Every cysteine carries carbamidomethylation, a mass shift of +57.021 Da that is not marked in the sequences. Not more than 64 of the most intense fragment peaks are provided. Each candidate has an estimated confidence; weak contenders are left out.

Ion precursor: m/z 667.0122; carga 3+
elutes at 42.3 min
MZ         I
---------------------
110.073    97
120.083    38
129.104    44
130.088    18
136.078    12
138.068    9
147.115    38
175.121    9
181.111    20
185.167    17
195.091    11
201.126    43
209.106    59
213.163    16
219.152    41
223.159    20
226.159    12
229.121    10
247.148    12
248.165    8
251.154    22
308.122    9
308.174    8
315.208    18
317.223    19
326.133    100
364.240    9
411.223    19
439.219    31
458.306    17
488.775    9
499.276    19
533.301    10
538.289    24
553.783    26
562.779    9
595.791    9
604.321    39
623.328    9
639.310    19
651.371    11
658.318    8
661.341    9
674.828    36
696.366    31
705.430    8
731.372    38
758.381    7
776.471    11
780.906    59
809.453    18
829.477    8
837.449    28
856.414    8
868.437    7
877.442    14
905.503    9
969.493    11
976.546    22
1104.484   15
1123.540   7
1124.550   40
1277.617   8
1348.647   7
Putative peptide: MGHIVLAGCNHIYSEGLK
Conf.: 0.99
Formula: C87H139N25O25S2
Theoretical neutral mass: 1997.9815 Da
Matched intensity: 61%
Bonds covered: 12 of 17
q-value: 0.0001
From protein: DNA-binding response regulator (BTBSAS_60094, A0A1D2KG87)
Observed mass: 1998.015 Da
Stretches of unproven order: G8-H11, S14-E15, G16-L17
Identified fragments: 326.133 b3, 110.073 imm. H, 780.906 y14²⁺, 129.104 y1-H2O, 604.321 y16³⁺, 731.372 y13²⁺, 147.115 y1, 674.828 y12²⁺, 696.366 y6, 439.219 b4, 837.449 y15²⁺, 538.289 b5, 251.154 int. HI, 223.159 int. HI-CO, 317.223 y3, 411.223 a4, 639.310 y11²⁺, 130.088 y1-NH3, 809.453 y7, 185.167 int. IV-CO, 213.163 int. IV, 136.078 imm. Y, 195.091 int. GH, 651.371 b6, 533.301 y5, 595.791 b11²⁺, 308.122 b3-H2O, 661.341 parent-NH3³⁺, 623.328 y17³⁺, 308.174 int. GHI, 1277.617 y11, 1348.647 y12

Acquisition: Digestion protease: trypsin. Run on Q Exactive HF-X, fragmented with HCD.